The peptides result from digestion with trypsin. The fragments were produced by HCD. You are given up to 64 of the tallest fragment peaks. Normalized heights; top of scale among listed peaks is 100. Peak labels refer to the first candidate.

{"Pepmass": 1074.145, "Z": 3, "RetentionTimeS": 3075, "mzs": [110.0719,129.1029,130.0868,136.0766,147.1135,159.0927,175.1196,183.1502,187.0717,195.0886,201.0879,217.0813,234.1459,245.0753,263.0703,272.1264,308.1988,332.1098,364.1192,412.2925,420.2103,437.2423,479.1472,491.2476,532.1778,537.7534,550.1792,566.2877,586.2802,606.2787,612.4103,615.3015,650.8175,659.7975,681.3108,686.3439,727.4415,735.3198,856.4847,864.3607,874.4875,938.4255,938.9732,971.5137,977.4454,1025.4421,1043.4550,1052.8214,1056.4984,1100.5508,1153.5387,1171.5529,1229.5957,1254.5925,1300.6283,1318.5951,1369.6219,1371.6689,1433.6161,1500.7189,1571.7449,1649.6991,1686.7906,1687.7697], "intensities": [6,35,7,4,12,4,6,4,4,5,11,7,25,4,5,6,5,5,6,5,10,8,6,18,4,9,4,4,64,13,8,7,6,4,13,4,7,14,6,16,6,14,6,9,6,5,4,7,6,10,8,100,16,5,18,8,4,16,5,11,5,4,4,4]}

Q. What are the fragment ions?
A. {"129.1029": "y1-H2O+", "130.0868": "y1-NH3+", "147.1135": "y1+", "187.0717": "int AD", "201.0879": "int EA", "217.0813": "int DT", "234.1459": "y2+", "263.0703": "int DM[Oxidation]", "272.1264": "int EAA", "308.1988": "int PPL", "332.1098": "int DTD", "364.1192": "int TDM[Oxidation]", "412.2925": "b4+", "420.2103": "y4+", "437.2423": "int PPLE", "479.1472": "int DTDM[Oxidation]", "491.2476": "y5+", "537.7534": "y10++", "566.2877": "int PPLEE", "586.2802": "y11++", "606.2787": "y6+", "612.4103": "b6+", "615.3015": "b11++", "650.8175": "b12++", "659.7975": "y12++", "681.3108": "int PPLEED", "686.3439": "b13++", "727.4415": "b7+", "735.3198": "y7+", "856.4847": "b8+", "864.3607": "y8+", "971.5137": "b9+", "977.4454": "y9+", "1025.4421": "b19++", "1052.8214": "p-CH4SO+++", "1056.4984": "y10-H2O+", "1100.5508": "b10+", "1153.5387": "y11-H2O+", "1171.5529": "y11+", "1229.5957": "b11+", "1254.5925": "y12-CH4SO+", "1300.6283": "b12+", "1318.5951": "y12+", "1369.6219": "y13-CH4SO+", "1371.6689": "b13+", "1433.6161": "y13+", "1500.7189": "b14+", "1571.7449": "b15+", "1649.6991": "y15+", "1686.7906": "b16+"}

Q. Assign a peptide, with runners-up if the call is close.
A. KLGLSIDEDEEAAEADTDM[Oxidation]PPLEEDAGESK, probability 99%

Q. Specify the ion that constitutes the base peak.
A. What appears at m/z 1171.5529 is y11+, namely the last 11 residues (PPLEEDAGESK), charge 1+.

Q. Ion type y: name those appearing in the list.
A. y1, y2, y4, y5, y6, y7, y8, y9, y10, y11, y12, y13 and y15.